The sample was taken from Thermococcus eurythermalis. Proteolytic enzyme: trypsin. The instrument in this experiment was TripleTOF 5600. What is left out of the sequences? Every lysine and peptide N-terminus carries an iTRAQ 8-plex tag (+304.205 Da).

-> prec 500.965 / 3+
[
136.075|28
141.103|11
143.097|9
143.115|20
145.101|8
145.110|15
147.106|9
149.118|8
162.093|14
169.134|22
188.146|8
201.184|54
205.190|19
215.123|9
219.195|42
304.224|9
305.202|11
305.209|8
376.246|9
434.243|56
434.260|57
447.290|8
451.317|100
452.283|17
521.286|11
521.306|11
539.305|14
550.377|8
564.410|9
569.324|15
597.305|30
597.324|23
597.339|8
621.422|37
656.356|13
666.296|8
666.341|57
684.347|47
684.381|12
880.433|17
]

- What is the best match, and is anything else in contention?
  EYSPVGLK
Est. probability: 99%
Other candidates: n/a

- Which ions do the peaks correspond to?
  - 136.08: Y immonium
- 305.21: whole tag
- 434.26: b1
- 451.32: y1
- 564.41: y2
- 569.32: a2
- 597.32: b2
- 621.42: y3
- 656.36: a3
- 666.34: b3-H2O
- 684.35: b3

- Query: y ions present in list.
  y1, y2 and y3.

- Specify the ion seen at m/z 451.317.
  The ion at m/z 451.317 is y1, corresponding to the last residue (K), charge 1+.

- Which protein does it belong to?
  Molybdenum cofactor biosynthesis protein (TEU_09175, A0A097QVI4), residues 73 to 80.